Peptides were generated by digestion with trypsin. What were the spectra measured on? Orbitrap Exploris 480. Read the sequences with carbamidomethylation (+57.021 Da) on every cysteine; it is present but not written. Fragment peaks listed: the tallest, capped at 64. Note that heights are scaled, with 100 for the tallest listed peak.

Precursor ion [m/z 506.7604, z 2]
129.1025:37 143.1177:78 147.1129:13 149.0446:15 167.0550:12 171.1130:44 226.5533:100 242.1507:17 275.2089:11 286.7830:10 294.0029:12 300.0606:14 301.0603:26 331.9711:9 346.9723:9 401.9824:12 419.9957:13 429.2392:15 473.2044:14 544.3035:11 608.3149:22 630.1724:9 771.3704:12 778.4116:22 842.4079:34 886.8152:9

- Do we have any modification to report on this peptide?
  Yes. On the peptide: oxidation on M6.

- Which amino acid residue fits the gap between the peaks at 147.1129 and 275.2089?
  Gap of 128.0960 observed, consistent with residue mass 128.0950 for lysine (K).

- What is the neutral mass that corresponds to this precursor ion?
  Take the m/z, subtract 1.00728, multiply what remains by 2, and you get 1011.506 Da.

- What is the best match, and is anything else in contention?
  AVAYAM[Oxidation]DKK, 0.99

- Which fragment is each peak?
  147.11 y1 | 275.21 y2 | 771.37 y6 | 842.41 y7 | 171.11 b2 | 242.15 b3 | 129.10 y1-H2O | 778.41 y7-CH4SO | 143.12 a2

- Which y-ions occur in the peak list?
  y1, y2, y6 and y7.

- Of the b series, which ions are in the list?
  b2 and b3.